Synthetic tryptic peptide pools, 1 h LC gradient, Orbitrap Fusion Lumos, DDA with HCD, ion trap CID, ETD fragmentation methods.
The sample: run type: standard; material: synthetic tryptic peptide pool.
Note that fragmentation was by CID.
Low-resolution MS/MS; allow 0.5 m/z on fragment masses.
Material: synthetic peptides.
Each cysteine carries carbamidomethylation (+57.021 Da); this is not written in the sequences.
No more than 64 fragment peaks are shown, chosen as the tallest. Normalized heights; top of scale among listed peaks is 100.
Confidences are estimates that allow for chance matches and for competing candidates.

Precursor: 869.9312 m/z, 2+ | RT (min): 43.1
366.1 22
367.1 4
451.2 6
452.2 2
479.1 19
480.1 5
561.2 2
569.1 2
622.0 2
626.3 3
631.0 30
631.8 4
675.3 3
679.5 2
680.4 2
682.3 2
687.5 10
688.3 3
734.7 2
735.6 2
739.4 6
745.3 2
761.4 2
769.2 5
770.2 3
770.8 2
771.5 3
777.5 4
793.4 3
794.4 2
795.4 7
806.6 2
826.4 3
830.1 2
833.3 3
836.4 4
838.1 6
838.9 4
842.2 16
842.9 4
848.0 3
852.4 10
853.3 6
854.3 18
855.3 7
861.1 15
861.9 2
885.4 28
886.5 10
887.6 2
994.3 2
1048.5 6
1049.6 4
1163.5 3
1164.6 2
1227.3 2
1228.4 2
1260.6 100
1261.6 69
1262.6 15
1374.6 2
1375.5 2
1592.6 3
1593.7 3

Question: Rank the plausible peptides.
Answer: SDYLPDYPLNSDLVK
Chance of being right: 99%

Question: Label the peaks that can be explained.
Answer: 366.1 = b3, 367.1 = b3 M+1, 451.2 = a4, 479.1 = b4, 480.1 = b4 M+1, 561.2 = y5, 631.0 = y11++, 675.3 = y6, 687.5 = y12++, 836.4 = b7-H2O, 854.3 = b7, 855.3 = b7 M+1, 861.1 = prec-H2O++, 885.4 = y8, 886.5 = y8 M+1, 1048.5 = y9, 1049.6 = y9 M+1, 1163.5 = y10, 1164.6 = y10 M+1, 1260.6 = y11, 1261.6 = y11 M+1, 1592.6 = b14, 1593.7 = b14 M+1

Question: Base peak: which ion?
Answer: At m/z 1260.6 the ion is y11, which denotes the last 11 residues (PDYPLNSDLVK), charge 1+.